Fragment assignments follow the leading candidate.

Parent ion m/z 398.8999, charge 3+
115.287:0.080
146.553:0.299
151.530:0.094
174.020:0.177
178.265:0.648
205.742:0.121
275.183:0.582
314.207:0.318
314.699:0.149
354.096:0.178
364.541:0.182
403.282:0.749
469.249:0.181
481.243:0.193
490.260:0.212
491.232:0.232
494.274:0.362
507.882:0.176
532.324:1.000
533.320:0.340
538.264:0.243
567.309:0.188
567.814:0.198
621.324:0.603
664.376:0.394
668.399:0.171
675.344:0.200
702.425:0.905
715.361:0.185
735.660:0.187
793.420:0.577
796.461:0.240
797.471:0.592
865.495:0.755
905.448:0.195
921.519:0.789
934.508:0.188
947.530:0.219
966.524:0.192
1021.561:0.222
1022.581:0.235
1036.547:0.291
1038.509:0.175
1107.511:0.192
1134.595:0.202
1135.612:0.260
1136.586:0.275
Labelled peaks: [(275.183, "c2"), (314.699, "b5^2"), (403.282, "c3"), (494.274, "z4"), (532.324, "c4"), (567.309, "y5"), (664.376, "z6"), (702.425, "c6"), (793.420, "z7"), (865.495, "c7"), (921.519, "z8"), (966.524, "c8"), (1021.561, "y9-NH3"), (1022.581, "z9")]
ID: RTKELGYTVK 99%
Modified residues: none | Elemental formula: C53H91N15O16 | Theoretical neutral mass: 1193.6768 Da | Error: +0.9 ppm | Backbone bonds with an ion: 8 of 9 | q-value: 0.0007 | Taxon: Homo sapiens | Order not shown by the fragments: V9-K10

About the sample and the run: Organism(s): Homo sapiens. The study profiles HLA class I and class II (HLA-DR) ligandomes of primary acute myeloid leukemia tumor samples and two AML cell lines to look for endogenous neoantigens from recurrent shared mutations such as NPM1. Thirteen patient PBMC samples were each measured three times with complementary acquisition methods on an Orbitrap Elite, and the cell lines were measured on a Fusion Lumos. Experimental condition: clinical group: acute myeloid leukemia; extract: HLA-bound peptides (immunoprecipitation). Measurement was carried out with no protease digestion. Fragmentation | EThcD.